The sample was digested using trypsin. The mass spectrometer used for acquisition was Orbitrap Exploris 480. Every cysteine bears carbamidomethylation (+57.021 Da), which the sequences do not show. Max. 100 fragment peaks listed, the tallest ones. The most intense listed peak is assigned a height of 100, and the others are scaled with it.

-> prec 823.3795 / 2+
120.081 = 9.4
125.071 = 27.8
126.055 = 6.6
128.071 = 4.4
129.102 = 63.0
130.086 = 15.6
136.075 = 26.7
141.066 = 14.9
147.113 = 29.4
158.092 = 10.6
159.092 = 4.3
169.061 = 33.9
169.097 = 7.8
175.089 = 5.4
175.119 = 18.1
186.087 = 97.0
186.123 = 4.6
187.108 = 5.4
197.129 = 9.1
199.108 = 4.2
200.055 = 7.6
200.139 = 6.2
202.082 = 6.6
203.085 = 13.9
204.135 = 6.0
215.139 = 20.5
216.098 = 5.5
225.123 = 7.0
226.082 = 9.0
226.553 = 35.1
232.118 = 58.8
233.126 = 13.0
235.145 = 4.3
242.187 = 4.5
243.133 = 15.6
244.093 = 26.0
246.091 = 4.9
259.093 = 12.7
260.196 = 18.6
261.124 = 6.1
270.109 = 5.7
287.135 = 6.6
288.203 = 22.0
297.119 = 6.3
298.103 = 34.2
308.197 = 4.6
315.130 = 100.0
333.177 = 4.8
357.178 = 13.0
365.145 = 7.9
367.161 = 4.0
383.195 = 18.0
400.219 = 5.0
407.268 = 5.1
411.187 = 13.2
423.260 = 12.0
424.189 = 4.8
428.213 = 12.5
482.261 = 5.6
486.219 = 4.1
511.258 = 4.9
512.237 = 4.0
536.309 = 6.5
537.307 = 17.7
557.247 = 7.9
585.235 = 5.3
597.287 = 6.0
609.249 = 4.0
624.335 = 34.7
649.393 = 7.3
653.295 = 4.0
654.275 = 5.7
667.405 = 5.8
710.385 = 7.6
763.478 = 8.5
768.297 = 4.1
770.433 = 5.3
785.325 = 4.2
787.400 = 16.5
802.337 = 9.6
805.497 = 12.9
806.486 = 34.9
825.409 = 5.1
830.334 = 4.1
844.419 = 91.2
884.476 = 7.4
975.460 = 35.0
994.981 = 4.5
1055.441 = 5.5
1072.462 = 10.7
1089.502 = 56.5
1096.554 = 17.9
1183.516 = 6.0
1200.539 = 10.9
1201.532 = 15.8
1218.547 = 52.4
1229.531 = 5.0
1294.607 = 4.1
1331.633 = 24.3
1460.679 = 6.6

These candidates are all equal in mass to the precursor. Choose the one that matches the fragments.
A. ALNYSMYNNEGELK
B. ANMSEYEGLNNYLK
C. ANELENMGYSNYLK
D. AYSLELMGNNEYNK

C, that is, ANELENMGYSNYLK. Matching the b and y ions to the spectrum gives 2 for A, 6 for B, 16 for C and 1 for D.

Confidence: high, 99%
Peaks accounted for:
129.102 y1-H2O
130.086 y1-NH3
136.075 Y immonium
147.113 y1
158.092 a2
169.061 b2-NH3
186.087 b2
202.082 internal SN
215.139 internal EL-CO
216.098 internal NE-CO
225.123 internal EL-H2O
226.082 internal NE-H2O
242.187 y2-H2O
243.133 internal EL
244.093 internal NE
246.091 internal NM
260.196 y2
287.135 a3
297.119 b3-H2O
298.103 b3-NH3
315.130 b3
357.178 internal NEL
365.145 internal YSN
400.219 a4
411.187 b4-NH3
423.260 y3
428.213 b4
486.219 internal NELE
537.307 y4
624.335 y5
653.295 b6-H2O
654.275 b6-NH3
787.400 y6
802.337 b7
844.419 y7
975.460 y8
1089.502 y9
1200.539 y10-H2O
1201.532 y10-H2O iso1
1218.547 y10
1331.633 y11
1460.679 y12